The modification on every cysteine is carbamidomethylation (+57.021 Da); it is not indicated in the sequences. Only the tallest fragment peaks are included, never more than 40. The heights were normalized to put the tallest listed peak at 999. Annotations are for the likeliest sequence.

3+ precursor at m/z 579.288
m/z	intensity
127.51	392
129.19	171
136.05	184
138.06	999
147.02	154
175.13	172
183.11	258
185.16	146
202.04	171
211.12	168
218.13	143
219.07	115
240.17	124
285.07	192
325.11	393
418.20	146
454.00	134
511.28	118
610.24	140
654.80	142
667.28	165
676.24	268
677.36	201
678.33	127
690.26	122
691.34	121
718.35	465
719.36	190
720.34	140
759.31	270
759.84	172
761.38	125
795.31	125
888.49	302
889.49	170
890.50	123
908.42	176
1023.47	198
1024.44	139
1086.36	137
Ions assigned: y_14^2+ 759.31 | y_10 1023.47 | y_9 908.42 | y_1 147.02 | y_2 218.13 | y_12^2+ 654.80 | y_10 M+1 1024.44 | b_15^2+ 795.31 | y_8 761.38 | y_7 690.26
Putative IDs: {"AM(ox)PIFHDFASGNLTAK": 0.99}
Monoisotopic mass: 1734.8399 Da; Intensity explained: 19%; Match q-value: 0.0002; Source protein: Methyltransferase type 11 (Tery_3190, Q10ZL0); Taxon: Trichodesmium erythraeum; Precursor neutral mass: 1734.842 Da; Residues the ladder does not order: A1-M2, P3-I4, F5-H6, S10-T14

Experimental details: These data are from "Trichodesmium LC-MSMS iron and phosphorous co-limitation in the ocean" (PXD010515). Biological source: Trichodesmium erythraeum IMS101. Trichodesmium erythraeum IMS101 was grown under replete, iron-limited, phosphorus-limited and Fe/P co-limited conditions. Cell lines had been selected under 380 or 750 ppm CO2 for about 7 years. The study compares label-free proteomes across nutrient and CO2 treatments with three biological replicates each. Sample details: strain: IMS101. Protease for the digest: trypsin. Data acquired on Orbitrap Fusion. Expect fragment mass errors of up to 0.5 m/z.